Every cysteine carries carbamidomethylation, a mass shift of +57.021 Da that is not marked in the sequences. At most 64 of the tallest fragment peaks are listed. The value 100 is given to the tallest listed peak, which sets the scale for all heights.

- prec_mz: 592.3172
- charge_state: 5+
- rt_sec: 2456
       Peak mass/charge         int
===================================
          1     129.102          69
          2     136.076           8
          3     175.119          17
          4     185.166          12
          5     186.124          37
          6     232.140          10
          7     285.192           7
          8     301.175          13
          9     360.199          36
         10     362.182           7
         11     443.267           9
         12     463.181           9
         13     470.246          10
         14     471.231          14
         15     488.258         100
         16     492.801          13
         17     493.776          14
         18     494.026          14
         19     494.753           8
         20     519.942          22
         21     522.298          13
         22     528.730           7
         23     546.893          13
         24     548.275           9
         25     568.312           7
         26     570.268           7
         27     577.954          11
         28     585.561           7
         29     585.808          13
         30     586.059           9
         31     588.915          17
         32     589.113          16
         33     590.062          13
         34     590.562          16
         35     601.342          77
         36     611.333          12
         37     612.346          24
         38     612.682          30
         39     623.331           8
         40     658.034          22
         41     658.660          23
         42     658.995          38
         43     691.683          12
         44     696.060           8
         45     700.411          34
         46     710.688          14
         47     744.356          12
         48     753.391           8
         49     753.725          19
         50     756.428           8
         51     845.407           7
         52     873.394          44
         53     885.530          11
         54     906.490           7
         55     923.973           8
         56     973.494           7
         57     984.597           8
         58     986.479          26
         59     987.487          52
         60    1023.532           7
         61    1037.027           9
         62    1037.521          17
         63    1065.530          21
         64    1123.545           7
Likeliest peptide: LDRETEELHHDRVTLEVGKVIQQGR (very high, 99%)
Modified residues: none | Chemical formula: C125H209N41O42 | Precursor error: +0.6 ppm | Matched intensity: 70% | Protein's organism: Homo sapiens | Order taken from the database: L1-E6, H10-T14, L15-E16
Labelled peaks:
m/z 175.119: y1
m/z 186.124: internal GK
m/z 232.140: y2
m/z 285.192: internal VGK
m/z 301.175: y5^2
m/z 360.199: y3
m/z 443.267: y8^2
m/z 470.246: y4-H2O
m/z 471.231: y4-NH3
m/z 488.258: y4
m/z 492.801: y9^2
m/z 577.954: b14^3
m/z 588.915: prec-NH3^5
m/z 589.113: prec-NH3^5 isotope
m/z 601.342: y5
m/z 612.346: y16^3
m/z 612.682: y16^3 isotope
m/z 658.034: y17^3
m/z 658.660: b16^3
m/z 658.995: b16^3 isotope
m/z 691.683: b17^3
m/z 700.411: y6
m/z 710.688: b18^3
m/z 744.356: b6
m/z 753.391: b19^3
m/z 753.725: b19^3 isotope
m/z 873.394: b7
m/z 885.530: y8
m/z 984.597: y9
m/z 986.479: b8
m/z 987.487: b16^2
m/z 1037.027: b17^2
m/z 1037.521: b17^2 isotope
m/z 1065.530: b18^2
m/z 1123.545: b9

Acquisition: Species sampled: Homo sapiens. Recorded for this sample: clinical group: histologically normal; time: fetal; material: ovary; extract: basic reversed-phase peptide fractionation; method: basic reversed-phase fractionation, LTQ Orbitrap Elite; fraction: 24. Proteolysis was carried out with trypsin. MS/MS fragmentation: HCD.